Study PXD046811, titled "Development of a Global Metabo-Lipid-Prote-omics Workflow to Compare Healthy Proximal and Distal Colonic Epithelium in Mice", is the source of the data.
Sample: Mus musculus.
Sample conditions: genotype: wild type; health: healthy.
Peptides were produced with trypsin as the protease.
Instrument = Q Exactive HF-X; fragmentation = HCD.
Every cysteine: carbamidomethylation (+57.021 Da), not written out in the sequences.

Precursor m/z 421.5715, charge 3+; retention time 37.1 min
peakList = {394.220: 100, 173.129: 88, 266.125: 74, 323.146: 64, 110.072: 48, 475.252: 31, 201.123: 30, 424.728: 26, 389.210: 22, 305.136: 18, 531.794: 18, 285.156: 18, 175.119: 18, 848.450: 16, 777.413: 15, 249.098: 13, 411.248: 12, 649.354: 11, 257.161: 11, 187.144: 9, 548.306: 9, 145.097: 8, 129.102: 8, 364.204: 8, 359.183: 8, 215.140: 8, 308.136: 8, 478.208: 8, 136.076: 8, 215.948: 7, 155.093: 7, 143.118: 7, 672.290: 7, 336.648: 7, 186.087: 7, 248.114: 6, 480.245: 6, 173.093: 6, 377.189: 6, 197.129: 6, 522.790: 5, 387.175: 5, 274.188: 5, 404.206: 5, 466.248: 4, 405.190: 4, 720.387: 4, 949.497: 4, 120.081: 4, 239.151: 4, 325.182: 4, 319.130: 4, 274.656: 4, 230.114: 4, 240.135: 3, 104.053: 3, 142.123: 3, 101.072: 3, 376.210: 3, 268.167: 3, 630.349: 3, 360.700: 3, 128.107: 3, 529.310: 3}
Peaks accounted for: 175.12: y1 +R | 274.19: y2 +V | 411.25: y3 +H | 548.31: y4 +H | 274.66: y4^2 | 649.35: y5 +T | 325.18: y5^2 | 720.39: y6 +A | 360.70: y6^2 | 777.41: y7 +G | 389.21: y7^2 | 848.45: y8 +A | 424.73: y8^2 | 949.50: y9 +T | 475.25: y9^2 | 531.79: y10^2 +L | 201.12: b2 +SL | 257.16: y2-17 | 394.22: y3-17 | 466.25: y9-18^2 | 522.79: y10-18^2 | 173.13: a2 | 145.10: int(TA-28) | 173.09: int(TA) | 187.14: int(LT-28) | 197.13: int(LT-18) | 215.14: int(LT) | 230.11: int(TAG) | 110.07: immonium H
First choice: SLLTAGATHHVR (confidence 0.99)
Mass error: +2.8 ppm | Explained intensity: 60% | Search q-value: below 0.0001 | Measured neutral mass: 1261.693 Da | Order not fixed by the main ion series: S1-L2